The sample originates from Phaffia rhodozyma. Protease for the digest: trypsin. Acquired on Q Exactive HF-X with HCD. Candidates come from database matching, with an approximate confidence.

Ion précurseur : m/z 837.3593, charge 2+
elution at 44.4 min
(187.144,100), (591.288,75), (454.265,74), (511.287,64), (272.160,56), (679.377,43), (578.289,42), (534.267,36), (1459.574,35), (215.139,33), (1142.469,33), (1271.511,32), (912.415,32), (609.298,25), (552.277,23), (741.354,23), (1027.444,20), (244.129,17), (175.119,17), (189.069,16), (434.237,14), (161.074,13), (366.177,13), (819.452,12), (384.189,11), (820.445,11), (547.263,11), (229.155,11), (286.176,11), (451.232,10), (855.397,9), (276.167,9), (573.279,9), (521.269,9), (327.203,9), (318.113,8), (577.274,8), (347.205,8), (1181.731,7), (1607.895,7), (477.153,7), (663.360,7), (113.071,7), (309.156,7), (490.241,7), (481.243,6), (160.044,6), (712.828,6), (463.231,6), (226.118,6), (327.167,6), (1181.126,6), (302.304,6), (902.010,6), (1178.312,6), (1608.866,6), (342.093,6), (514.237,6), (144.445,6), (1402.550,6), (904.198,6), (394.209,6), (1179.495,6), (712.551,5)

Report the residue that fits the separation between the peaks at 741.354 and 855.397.
The residue matching the gap of 114.043 is asparagine (N), residue mass 114.043.

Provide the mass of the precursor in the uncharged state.
With 1.00728 as the proton mass, (m/z − 1.00728) × 2 = 1672.704 Da.

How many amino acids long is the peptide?
The peptide has 16 residues.

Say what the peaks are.
161.074 [internal GM-CO], 175.119 [y1], 187.144 [a2], 189.069 [internal GM], 215.139 [b2], 272.160 [b3], 276.167 [y2], 318.113 [internal GME], 347.205 [y3], 434.237 [y4], 514.237 [b5-H2O], 521.269 [y5], 578.289 [y6], 741.354 [y7], 855.397 [y8], 912.415 [y9], 1027.444 [y10], 1142.469 [y11], 1271.511 [y12], 1402.550 [y13], 1459.574 [y14]

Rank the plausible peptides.
TLGMEDDGNYGSSATR
Estimated confidence: 99%
Next best: -